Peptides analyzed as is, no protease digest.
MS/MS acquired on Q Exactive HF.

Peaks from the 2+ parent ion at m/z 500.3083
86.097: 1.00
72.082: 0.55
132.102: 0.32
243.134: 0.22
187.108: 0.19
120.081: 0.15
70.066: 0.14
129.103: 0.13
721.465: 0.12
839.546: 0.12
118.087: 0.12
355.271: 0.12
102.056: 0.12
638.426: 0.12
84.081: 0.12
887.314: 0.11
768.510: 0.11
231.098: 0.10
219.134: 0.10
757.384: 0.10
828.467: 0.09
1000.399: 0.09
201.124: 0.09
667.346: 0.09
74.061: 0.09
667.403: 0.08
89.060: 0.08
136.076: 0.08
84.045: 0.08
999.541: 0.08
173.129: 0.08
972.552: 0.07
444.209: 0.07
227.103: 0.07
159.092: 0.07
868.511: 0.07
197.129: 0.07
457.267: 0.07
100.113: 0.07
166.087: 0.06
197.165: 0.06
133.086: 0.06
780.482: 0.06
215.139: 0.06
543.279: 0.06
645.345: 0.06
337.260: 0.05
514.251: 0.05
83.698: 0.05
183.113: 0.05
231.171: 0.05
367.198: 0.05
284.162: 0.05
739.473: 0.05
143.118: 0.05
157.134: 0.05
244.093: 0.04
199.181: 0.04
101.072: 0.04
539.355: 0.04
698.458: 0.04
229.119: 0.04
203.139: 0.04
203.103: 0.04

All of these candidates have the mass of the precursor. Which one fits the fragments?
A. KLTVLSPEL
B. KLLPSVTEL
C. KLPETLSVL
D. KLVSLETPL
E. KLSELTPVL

The peptide is KLLPSVTEL (B).

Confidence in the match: very high
Matched peaks: 70.066 (Imm-P) | 72.082 (Imm-V) | 74.061 (Imm-T) | 84.045 (Imm-E-H2O) | 84.081 (Imm-K-NH3) | 86.097 (Imm-L/I) | 102.056 (Imm-E) | 132.102 (y1) | 173.129 (internal-VT-CO) | 183.113 (internal-VT-H2O) | 187.108 (internal-SV) | 201.124 (internal-VT) | 203.103 (internal-TE-CO) | 231.098 (internal-TE) | 243.134 (y2-H2O) | 284.162 (internal-PSV) | 337.260 (b3-H2O) | 355.271 (b3) | 514.251 (internal-PSVTE) | 539.355 (b5) | 638.426 (b6) | 645.345 (y6) | 721.465 (b7-H2O) | 739.473 (b7) | 868.511 (b8)